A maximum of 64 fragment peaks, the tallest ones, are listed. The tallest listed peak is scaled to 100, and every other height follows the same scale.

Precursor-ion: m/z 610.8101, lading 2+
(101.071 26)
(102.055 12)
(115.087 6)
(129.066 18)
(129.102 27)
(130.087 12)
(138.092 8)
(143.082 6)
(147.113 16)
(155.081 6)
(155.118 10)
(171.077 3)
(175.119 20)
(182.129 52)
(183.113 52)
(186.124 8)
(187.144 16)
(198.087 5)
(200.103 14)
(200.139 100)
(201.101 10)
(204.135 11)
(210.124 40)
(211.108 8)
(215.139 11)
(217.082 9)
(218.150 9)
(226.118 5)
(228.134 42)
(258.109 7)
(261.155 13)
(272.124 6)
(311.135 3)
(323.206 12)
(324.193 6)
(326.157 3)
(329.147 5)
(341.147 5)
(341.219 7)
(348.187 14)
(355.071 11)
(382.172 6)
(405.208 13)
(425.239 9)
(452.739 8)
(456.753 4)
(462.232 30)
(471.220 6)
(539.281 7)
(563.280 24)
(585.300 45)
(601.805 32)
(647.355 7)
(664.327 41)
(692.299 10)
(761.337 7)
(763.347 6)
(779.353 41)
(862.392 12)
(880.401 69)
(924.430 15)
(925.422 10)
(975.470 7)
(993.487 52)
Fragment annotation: y1 at 147.113, y2 at 204.135, y3 at 261.155, y4 at 348.187, y5 at 405.208, y6 at 462.232, y7 at 563.280, y8 at 664.327, y9 at 779.353, y10 at 880.401, y11 at 993.487, b2 at 228.134, b3 at 341.219, y1-H2O at 129.102, y1-NH3 at 130.087, y2-H2O at 186.124, y9-H2O at 761.337, y10-H2O at 862.392, y11-H2O at 975.470, b2-H2O at 210.124, b2-NH3 at 211.108, b3-H2O at 323.206, b3-NH3 at 324.193, b4-NH3 at 425.239, b5-H2O at 539.281, a1 at 101.071, a2 at 200.139, p-H2O^2 at 601.805, internal IT-CO at 187.144, internal IT at 215.139, internal TD at 217.082
Match: QVITDTTGGSGGK (confident, 99%)
PTMs: none; Elemental formula: C49H85N15O21; Calculated monoisotopic mass: 1219.6044 Da; Mass error: +1.0 ppm; Share of listed intensity explained: 65%; Bond coverage: 11 of 12; Protein match: ATP synthase subunit epsilon, mitochondrial (D9Q98_004778, A0A9D4TQD6)

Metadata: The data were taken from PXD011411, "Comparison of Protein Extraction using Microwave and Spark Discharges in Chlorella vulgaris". Sample species: Chlorella vulgaris. Recorded for this sample: material: whole cells; treatment: spark discharge; extract: pellet; time: directly processed. Digestion enzyme: trypsin. Acquired on Q Exactive with HCD.